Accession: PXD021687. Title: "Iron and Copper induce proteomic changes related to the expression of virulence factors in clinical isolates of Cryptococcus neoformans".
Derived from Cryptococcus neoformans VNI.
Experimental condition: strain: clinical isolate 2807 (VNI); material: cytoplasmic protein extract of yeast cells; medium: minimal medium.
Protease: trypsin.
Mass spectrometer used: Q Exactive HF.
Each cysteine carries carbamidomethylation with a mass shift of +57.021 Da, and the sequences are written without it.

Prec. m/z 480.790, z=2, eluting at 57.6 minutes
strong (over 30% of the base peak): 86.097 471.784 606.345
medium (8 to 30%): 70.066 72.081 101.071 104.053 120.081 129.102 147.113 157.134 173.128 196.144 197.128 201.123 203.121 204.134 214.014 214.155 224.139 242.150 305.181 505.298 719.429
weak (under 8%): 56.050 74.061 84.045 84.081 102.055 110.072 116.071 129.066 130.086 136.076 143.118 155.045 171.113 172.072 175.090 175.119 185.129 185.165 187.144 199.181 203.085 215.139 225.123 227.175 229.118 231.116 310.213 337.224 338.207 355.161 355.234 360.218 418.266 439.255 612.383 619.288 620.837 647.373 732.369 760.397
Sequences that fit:
- QLITSLTGK (0.99)
Modifications: none
Theoretical neutral mass: 959.5651 Da
Protein: Metallo-dependent phosphatase (CNAG_06617, J9VN80)
Stretches of unproven order: Q1-L2
Labelled peaks: 74.061 = Imm-T, 84.045 = Imm-Q-NH3, 84.081 = Imm-K-NH3, 86.097 = Imm-L/I, 101.071 = a1, 129.102 = y1-H2O, 130.086 = y1-NH3, 147.113 = y1, 187.144 = internal IT-CO, 197.128 = internal IT-H2O, 199.181 = internal LI-CO, 201.123 = y4-NH3++, 204.134 = y2, 214.155 = a2, 215.139 = internal IT, 224.139 = b2-H2O, 225.123 = b2-NH3, 227.175 = internal LI, 242.150 = b2, 305.181 = y3, 337.224 = b3-H2O, 338.207 = b3-NH3, 355.234 = b3, 360.218 = y7++, 418.266 = y4, 439.255 = b4-NH3, 471.784 = prec-H2O++, 505.298 = y5, 606.345 = y6, 719.429 = y7